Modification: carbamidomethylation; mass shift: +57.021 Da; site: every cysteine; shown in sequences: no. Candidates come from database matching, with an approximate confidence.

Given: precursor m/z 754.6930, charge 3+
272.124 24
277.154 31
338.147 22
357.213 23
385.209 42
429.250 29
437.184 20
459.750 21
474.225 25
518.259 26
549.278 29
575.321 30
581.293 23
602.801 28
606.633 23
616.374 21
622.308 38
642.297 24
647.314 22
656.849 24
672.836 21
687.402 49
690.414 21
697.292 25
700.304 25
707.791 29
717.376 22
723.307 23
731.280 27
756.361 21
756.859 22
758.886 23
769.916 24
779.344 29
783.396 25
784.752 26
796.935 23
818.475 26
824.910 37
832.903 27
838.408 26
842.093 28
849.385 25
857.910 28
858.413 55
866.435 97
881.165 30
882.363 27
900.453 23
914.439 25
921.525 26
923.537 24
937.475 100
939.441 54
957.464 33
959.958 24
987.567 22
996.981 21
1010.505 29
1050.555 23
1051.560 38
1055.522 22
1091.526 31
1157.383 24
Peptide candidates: {"AEALYAMGEFELALMFYHR": "90%"}
Mods: none | Formula: C105H152N24O28S2 | Calculated monoisotopic mass: 2261.0649 Da | Error: -3.4 ppm | Matched intensity: 30% | Cleavages seen: 7 of 18 | Observed mass: 2261.057 Da | Order not shown by the fragments: A1-A3, A6-E11, L14-M15, F16-R19
Matched peaks: b_3 272.124, a_4 357.213, b_4 385.209, int. LALM 429.250, y_9-H2O²⁺ 581.293, y_4 622.308, y_14-NH3²⁺ 849.385, y_14²⁺ 857.910, y_14²⁺ M+1 858.413, y_6 866.435, y_7 937.475, y_15²⁺ 939.441, y_8 1050.555

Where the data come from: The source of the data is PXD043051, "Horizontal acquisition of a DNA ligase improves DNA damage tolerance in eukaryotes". The biological source of the sample is Adineta vaga. Sample conditions: material: whole animal soluble protein extract. Digested with trypsin. The data come from timsTOF Pro.